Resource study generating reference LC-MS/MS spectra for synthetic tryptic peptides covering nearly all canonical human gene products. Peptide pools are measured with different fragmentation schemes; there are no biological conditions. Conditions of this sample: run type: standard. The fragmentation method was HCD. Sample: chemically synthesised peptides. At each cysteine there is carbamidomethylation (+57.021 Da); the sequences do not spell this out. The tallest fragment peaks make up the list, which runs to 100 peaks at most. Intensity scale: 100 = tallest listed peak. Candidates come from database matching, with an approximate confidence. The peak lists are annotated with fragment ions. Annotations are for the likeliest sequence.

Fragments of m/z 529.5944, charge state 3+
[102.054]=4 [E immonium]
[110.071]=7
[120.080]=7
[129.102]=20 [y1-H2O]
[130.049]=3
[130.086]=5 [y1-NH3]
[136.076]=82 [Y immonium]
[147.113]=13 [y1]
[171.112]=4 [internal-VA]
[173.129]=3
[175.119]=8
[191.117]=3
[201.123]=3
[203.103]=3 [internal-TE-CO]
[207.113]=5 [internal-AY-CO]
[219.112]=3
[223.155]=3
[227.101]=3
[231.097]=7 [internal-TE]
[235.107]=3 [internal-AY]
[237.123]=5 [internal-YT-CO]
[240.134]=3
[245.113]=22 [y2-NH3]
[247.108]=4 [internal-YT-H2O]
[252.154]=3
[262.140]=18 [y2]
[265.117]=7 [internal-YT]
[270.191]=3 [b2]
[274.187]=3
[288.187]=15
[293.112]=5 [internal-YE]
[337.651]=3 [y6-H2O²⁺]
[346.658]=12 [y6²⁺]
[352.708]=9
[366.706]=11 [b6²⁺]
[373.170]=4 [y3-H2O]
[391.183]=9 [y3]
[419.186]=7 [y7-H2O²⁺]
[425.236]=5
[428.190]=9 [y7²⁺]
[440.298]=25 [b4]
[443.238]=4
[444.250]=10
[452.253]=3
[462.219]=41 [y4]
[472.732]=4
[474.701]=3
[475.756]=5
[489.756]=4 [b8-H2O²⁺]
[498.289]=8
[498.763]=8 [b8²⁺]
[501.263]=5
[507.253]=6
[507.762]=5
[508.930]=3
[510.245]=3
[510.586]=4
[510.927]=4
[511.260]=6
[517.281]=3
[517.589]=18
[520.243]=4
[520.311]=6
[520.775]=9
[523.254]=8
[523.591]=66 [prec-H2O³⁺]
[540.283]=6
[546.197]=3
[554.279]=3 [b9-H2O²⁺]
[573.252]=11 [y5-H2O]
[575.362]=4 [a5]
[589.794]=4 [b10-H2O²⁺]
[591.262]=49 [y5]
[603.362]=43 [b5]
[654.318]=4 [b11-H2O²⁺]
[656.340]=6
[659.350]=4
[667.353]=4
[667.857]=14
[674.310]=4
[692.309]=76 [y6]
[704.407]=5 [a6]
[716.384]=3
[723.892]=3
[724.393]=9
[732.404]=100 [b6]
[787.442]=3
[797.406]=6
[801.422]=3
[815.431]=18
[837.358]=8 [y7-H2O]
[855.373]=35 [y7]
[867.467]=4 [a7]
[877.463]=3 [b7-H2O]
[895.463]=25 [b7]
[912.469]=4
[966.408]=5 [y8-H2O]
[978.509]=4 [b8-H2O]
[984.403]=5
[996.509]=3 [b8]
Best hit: LRVAYEYTEAEDK
ID confidence: very strong
Modified residues: none
Calculated monoisotopic mass: 1585.7624 Da
Intensity explained: 73%
Cleavages seen: 10 of 12
Neutral mass: 1585.761 Da